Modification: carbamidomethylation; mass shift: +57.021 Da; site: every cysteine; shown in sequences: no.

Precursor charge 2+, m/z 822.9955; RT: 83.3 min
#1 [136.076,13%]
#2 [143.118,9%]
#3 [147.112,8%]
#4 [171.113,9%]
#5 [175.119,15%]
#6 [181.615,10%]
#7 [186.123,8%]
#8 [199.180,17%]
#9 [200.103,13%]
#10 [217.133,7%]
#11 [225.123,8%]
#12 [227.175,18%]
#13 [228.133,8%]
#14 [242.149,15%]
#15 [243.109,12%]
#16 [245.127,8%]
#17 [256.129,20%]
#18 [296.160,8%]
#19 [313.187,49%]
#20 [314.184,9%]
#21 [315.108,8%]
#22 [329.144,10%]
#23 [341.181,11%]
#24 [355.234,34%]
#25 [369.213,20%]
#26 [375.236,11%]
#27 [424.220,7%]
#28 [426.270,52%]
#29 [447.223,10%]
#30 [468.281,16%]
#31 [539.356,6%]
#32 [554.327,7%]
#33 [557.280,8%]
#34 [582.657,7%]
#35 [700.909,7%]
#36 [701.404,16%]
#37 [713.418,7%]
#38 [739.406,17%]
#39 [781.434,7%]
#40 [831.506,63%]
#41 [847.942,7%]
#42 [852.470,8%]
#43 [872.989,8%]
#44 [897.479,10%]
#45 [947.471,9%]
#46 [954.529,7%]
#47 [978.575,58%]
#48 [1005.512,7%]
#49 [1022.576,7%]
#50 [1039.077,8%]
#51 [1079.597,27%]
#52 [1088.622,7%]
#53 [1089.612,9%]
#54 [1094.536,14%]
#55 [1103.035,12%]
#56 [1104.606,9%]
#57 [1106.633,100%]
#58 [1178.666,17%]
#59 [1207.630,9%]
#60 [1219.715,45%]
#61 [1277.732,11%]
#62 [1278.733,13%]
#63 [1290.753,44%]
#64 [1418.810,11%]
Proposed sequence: ILQAIQFPFLVSLR (very strong)
Modifications: none
Chemical formula: C80H129N19O18
Intensity explained: 56%
Cleavages seen: 8 of 13
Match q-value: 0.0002
Order not fixed by the main ion series: P8-V11, S12-L13
Assignments: 1106.633 y9; 831.506 y7; 978.575 y8; 426.270 b4; 313.187 int LQA; 1219.715 y10; 1290.753 y11; 355.234 b3; 227.175 b2; 199.180 a2; 242.149 int LQ; 175.119 y1; 200.103 int QA; 375.236 y3; 1418.810 y12; 1089.612 y9-NH3; 245.127 int FP; 700.909 y12-H2O++; 1088.622 y9-H2O; 217.133 int FP-CO; 539.356 b5
Looks chimeric with: GANVVAVNDPFIDVNYMVYLFKFDSTHGR, 4+, precursor 822.91. Ions: 243.109 b3; 557.280 y5; 947.471 y8; 1094.536 y9

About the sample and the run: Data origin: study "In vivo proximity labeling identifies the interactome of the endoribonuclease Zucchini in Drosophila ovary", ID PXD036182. Sample species: Drosophila melanogaster. TurboID proximity labeling in Drosophila ovaries was used to map the proximal proteome of the piRNA biogenesis endoribonuclease Zucchini (Zuc). Biotinylated peptides from ovaries expressing Zuc-TurboID were compared with a control TurboID construct, here a nuclear export signal (NES) TurboID. Experimental condition: material: ovary; extract: streptavidin-enriched biotinylated peptides. For digestion, trypsin was used. Precursors were fragmented using HCD; instrument: Orbitrap Eclipse.